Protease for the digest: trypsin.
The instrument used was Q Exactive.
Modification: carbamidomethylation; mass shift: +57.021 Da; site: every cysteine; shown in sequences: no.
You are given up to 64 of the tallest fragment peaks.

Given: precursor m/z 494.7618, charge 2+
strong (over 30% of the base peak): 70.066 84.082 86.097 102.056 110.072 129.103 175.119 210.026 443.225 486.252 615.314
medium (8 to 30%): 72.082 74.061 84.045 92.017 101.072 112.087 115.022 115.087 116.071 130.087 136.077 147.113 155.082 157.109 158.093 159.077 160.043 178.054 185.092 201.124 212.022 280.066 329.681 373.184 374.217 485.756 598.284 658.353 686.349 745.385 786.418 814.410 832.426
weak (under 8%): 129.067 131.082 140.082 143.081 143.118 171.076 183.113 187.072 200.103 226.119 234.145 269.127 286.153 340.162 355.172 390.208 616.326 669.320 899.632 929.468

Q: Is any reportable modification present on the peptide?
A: None.

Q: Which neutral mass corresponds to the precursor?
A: The m/z less the proton mass (1.00728), all multiplied by 2, is 987.509 Da.

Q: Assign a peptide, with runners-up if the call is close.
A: RSEIEAQR
Reliability: near certain

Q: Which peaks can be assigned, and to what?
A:
mz,ion
175.119,y1
374.217,y3
745.385,y6
832.426,y7
373.184,b3
615.314,b5
686.349,b6
814.410,b7
157.109,y1-18
158.093,y1-17
286.153,y2-17
355.172,b3-18
598.284,b5-17
669.320,b6-17
658.353,a6
786.418,a7
485.756,precursor-18^2
486.252,precursor-17^2
84.045,immonium E-18
86.097,immonium L/I
101.072,immonium Q
102.056,immonium E
112.087,immonium R-17

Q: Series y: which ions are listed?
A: y1, y3, y6 and y7.